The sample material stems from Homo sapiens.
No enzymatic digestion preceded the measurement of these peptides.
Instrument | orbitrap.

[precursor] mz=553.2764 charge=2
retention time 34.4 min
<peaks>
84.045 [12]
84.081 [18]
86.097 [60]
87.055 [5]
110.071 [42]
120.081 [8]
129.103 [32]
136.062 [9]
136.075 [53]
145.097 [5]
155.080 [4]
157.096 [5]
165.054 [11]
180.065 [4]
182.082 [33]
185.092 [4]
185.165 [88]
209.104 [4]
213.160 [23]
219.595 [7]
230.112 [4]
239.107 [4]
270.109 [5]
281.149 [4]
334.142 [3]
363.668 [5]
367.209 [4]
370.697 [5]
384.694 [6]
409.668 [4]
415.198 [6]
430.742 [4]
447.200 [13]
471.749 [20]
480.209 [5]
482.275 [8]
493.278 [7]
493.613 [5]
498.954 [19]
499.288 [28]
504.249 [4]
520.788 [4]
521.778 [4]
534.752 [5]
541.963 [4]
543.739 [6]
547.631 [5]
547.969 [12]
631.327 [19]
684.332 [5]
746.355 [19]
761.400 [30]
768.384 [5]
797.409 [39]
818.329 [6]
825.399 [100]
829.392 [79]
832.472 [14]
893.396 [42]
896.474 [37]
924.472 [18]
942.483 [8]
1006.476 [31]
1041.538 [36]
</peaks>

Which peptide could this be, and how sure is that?
1) VIM(ox)DRHGVY | high

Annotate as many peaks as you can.
86.097 L/I immonium; 110.071 H immonium; 129.103 internal GV-CO; 136.075 Y immonium; 157.096 internal GV; 182.082 y1+; 185.165 a2+; 213.160 b2+; 281.149 y2+; 384.694 b6++; 415.198 y7-CH4SO++; 447.200 y7++; 631.327 b5+; 746.355 y6+; 761.400 b7-CH4SO+; 768.384 b6+; 797.409 a7+; 825.399 b7+; 829.392 y7-CH4SO+; 893.396 y7+; 896.474 a8+; 924.472 b8+; 942.483 y8-CH4SO+; 1006.476 y8+